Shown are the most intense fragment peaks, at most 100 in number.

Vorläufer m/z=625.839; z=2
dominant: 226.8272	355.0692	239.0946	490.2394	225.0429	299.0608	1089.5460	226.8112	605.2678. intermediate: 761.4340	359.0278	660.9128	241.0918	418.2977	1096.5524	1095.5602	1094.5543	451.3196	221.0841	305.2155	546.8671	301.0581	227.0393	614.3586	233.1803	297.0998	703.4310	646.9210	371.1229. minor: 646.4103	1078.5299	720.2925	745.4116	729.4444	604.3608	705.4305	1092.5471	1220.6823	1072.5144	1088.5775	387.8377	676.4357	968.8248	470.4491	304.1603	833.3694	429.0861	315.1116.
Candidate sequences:
1) (tmtpro)-ILN(deam)DWER, probability 99%
Modifications: a TMTpro tag on the N-terminus and deamidation on N3
Theoretical neutral mass: 1249.6627 Da
Explained intensity: 18%
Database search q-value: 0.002
Protein match: Band 7 protein (Bd2304, Q6MKS9)
Protein positions: 21-27
Measured neutral mass: 1249.663 Da
Order not fixed by the main ion series: E6-R7
Identified fragments:
304.1603 y(2)
490.2394 y(3)
605.2678 y(4)
720.2925 y(5)
833.3694 y(6)
418.2977 b(1)
646.4103 b(3)
761.4340 b(4)
305.2155 cleaved tag

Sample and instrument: The protease here was trypsin. The instrument in this experiment was Orbitrap Fusion Lumos.